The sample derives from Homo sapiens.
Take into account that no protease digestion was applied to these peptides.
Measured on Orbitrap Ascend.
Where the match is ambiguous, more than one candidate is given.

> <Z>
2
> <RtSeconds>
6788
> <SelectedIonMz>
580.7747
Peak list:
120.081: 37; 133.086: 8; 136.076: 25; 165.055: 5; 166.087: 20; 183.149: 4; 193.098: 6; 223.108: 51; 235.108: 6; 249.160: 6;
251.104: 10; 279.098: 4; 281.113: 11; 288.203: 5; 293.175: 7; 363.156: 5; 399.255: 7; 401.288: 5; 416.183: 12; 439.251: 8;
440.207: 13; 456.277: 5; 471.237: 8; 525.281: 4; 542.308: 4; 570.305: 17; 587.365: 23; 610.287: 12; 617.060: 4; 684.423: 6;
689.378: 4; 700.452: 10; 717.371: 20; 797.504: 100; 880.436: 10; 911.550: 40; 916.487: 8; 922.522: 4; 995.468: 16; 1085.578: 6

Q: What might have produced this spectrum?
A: GYLHVFYDF (99%)

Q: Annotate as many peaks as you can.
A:
120.081	imm. F
136.076	imm. Y
166.087	y1
193.098	a2
281.113	y2
471.237	b4
542.308	a5
570.305	b5
689.378	a6
717.371	b6
880.436	b7
995.468	b8
Probable second peptide in the scan: SYNPLWLRI, charge 2, m/z 581.33; its peaks: b2 251.104, y2 288.203, y3 401.288, y4 587.365, y5 700.452, y6 797.504, y7 911.550